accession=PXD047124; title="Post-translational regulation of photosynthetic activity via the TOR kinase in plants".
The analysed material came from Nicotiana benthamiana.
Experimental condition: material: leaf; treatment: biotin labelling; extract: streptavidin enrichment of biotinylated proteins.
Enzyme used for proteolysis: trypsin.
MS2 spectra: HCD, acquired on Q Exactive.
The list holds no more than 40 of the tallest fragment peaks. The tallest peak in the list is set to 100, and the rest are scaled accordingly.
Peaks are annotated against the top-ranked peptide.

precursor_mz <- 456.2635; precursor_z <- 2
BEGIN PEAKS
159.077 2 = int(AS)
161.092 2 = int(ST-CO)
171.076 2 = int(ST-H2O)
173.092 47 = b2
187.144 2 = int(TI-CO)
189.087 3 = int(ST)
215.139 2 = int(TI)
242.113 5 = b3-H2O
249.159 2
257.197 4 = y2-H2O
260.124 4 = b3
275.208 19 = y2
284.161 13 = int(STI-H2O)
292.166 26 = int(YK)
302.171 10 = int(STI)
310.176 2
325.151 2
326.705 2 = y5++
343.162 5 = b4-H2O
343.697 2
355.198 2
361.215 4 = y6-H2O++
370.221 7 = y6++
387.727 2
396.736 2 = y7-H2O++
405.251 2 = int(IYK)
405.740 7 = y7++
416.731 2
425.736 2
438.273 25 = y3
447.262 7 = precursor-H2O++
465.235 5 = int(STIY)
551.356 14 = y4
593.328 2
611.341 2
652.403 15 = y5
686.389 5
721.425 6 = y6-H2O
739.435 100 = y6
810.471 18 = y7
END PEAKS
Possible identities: {"TASTIYKK": 0.99}
PTMs: none
Matched intensity: 93%
Bonds covered: 6 of 7
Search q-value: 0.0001